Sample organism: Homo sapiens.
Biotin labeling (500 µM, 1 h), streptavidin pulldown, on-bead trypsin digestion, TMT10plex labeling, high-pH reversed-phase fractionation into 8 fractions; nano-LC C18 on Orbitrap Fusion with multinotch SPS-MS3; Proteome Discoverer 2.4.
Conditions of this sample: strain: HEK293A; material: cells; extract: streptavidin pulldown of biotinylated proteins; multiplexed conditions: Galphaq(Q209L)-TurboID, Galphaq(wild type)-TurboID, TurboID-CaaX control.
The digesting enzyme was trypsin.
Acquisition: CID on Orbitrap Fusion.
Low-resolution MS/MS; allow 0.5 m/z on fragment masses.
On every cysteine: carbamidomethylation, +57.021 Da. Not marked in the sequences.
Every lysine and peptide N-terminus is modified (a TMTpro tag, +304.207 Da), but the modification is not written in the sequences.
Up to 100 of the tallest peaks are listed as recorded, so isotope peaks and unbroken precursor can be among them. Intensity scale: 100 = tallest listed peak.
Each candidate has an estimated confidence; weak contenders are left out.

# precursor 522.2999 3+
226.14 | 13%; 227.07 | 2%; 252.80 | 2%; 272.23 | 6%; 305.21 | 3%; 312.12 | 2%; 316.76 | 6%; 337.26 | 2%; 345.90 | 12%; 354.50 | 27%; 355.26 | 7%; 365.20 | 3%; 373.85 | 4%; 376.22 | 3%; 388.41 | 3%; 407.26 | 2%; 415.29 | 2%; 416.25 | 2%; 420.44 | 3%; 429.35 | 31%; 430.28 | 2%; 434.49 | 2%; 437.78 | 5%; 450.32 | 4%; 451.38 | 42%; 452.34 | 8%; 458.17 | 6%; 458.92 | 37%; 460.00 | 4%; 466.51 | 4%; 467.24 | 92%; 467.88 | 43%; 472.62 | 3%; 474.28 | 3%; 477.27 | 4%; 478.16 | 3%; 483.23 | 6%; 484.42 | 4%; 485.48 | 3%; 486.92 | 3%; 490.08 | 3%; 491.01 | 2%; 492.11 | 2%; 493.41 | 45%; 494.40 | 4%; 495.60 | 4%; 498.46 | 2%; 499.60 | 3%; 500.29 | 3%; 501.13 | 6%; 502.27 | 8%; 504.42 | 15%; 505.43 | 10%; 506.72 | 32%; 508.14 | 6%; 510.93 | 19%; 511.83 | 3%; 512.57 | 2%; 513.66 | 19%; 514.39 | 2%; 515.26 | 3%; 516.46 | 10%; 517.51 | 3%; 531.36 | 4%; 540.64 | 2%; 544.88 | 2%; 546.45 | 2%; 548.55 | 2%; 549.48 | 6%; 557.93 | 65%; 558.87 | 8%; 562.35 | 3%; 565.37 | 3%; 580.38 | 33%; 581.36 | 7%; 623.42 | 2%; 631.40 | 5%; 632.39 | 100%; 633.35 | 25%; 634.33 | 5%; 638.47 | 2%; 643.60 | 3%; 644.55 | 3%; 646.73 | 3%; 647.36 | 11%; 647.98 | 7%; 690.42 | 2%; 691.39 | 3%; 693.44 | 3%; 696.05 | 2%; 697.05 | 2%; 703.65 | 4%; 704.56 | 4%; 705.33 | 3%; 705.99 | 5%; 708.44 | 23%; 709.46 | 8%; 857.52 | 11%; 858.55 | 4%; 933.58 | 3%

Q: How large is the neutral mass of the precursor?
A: That works out to 1563.878 Da: (m/z − 1.00728) × 3.

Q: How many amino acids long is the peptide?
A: 8 residues in total.

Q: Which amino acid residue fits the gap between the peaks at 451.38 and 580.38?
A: A residue mass of 129.04, that of glutamate (E), matches the observed gap of 129.00.

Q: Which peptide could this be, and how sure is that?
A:
  AQQPQQEK | confident

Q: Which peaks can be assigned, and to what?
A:
  451.38 y1+
  226.14 y1++
  580.38 y2+
  708.44 y3+
  933.58 y5+
  467.24 y5++
  531.36 y6++
  376.22 b1+
  504.42 b2+
  632.39 b3+
  857.52 b5+
  429.35 b5++
  493.41 b6++
  557.93 b7++
  562.35 y2-H2O+
  516.46 precursor-H2O+++
  452.34 y1+ isotope
  581.36 y2+ isotope
  633.35 b3+ isotope
  709.46 y3+ isotope
  858.55 b5+ isotope

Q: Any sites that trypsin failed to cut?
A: No site was missed.

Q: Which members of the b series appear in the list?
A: b1, b2, b3, b5, b6 and b7.